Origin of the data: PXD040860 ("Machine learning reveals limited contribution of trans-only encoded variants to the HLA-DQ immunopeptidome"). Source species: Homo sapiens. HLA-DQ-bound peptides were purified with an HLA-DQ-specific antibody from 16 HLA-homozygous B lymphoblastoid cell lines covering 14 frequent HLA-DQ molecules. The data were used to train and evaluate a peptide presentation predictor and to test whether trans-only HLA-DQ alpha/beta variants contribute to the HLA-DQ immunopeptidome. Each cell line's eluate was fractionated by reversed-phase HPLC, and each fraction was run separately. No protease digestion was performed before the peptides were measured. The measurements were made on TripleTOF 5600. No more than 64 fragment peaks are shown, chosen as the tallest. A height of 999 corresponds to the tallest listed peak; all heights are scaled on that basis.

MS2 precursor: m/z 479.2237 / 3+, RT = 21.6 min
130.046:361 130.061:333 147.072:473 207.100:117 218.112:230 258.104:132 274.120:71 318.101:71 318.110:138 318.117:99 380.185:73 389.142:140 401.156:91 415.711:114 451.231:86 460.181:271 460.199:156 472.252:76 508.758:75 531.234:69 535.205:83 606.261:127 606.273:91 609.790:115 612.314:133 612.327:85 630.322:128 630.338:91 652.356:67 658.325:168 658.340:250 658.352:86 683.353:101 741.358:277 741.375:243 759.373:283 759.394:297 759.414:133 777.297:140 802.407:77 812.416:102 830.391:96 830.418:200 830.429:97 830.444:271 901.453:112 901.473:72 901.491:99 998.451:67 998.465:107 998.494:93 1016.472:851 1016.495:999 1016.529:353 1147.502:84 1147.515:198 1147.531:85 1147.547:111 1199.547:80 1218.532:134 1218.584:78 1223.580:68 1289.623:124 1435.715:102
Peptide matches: {"DLRSWTAADMAAQ": "99%"}
Precursor error: -4.8 ppm
Cleavages seen: 9 of 12
Residues whose order the peaks leave open: D1-S4
Peaks accounted for:
130.046 361 y1-17
130.061 333 ?
147.072 473 y1
207.100 117 ?
218.112 230 y2
258.104 132 internal AAD
274.120 71 internal SW
318.101 71 ?
318.110 138 internal ADM
318.117 99 ?
380.185 73 b6^2+
389.142 140 internal AADM
401.156 91 ?
415.711 114 b7^2+
451.231 86 b8^2+
460.181 271 ?
460.199 156 ?
472.252 76 b4
508.758 75 b9^2+
531.234 69 ?
535.205 83 y5
606.261 127 y6
606.273 91 ?
609.790 115 b11^2+
612.314 133 ?
612.327 85 ?
630.322 128 ?
630.338 91 a5
652.356 67 ?
658.325 168 b5
658.340 250 ?
658.352 86 ?
683.353 101 ?
741.358 277 ?
741.375 243 b6-18
759.373 283 b6
759.394 297 ?
759.414 133 ?
777.297 140 ?
802.407 77 a7
812.416 102 b7-18
830.391 96 ?
830.418 200 b7
830.429 97 ?
830.444 271 ?
901.453 112 b8
901.473 72 ?
901.491 99 ?
998.451 67 ?
998.465 107 b9-18
998.494 93 ?
1016.472 851 b9
1016.495 999 ?
1016.529 353 ?
1147.502 84 ?
1147.515 198 b10
1147.531 85 ?
1147.547 111 ?
1199.547 80 ?
1218.532 134 b11
1218.584 78 ?
1223.580 68 ?
1289.623 124 b12
1435.715 102 ?